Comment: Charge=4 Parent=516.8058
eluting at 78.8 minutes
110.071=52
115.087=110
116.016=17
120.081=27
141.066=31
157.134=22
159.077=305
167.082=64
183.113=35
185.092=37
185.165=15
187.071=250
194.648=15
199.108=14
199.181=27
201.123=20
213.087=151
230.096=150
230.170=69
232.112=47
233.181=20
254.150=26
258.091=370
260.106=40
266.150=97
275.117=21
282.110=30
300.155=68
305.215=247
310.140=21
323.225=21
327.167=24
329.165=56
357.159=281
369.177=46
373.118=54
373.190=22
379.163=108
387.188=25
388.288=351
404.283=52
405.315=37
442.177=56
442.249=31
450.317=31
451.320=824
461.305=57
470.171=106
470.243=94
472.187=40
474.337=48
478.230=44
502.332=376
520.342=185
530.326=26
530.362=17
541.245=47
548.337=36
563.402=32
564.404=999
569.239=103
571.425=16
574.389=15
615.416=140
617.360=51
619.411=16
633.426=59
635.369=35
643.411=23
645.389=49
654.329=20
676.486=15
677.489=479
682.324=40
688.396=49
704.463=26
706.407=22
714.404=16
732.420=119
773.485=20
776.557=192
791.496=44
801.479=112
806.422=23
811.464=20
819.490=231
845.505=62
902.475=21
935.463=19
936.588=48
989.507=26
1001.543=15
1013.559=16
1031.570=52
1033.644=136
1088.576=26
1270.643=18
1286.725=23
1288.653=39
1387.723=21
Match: DALSK[TMTpro]PDPC[Carbamidomethyl]VILK[TMTpro] (confidence 99%)
Formula: C80[13C]14H160N18[15N]4O26S
Calculated monoisotopic mass: 2063.1946 Da
Matched intensity: 75%
Backbone bonds with an ion: 10 of 12
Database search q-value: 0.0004
Explained peaks:
y1	451.320
y2	564.404
y3	677.489
y4	776.557
y5	936.588
y6	1033.644
b2	187.071
b3	300.155
b4	387.188
b5	819.490
b7	1031.570
b9	1288.653
b10	1387.723
b4-H2O	369.177
b5-H2O	801.479
b7-H2O	1013.559
b9-H2O	1270.643
a2	159.077
a5	791.496
int LS-H2O	183.113
int PD-CO	185.092
int LS	201.123
int PD	213.087
int PC[Carbamidomethyl]-CO	230.096
int C[Carbamidomethyl]V-CO	232.112
int PC[Carbamidomethyl]	258.091
int C[Carbamidomethyl]V	260.106
int PDP	310.140
int PC[Carbamidomethyl]V	357.159
int DPC[Carbamidomethyl]	373.118
int C[Carbamidomethyl]VI	373.190
int PDPC[Carbamidomethyl]	470.171
int PC[Carbamidomethyl]VI	470.243
int DPC[Carbamidomethyl]V	472.187
int SK[TMTpro]-H2O	502.332
int SK[TMTpro]	520.342
int K[TMTpro]P	530.362
int PDPC[Carbamidomethyl]V	569.239
int LSK[TMTpro]-H2O	615.416
int LSK[TMTpro]	633.426
int K[TMTpro]PD	645.389
int PDPC[Carbamidomethyl]VI	682.324
int ALSK[TMTpro]	704.463
int SK[TMTpro]PD	732.420
cleaved tag	305.215

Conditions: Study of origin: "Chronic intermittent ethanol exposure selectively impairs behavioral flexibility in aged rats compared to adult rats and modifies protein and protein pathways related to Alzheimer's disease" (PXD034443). Sample from Rattus norvegicus. Experimental condition: material: hippocampus; time: young adult (8 weeks old at start); tmt mix: ethanol gavage and water gavage rats; fraction: 3. Peptides were generated by digestion with trypsin. Note that the instrument was Q Exactive HF.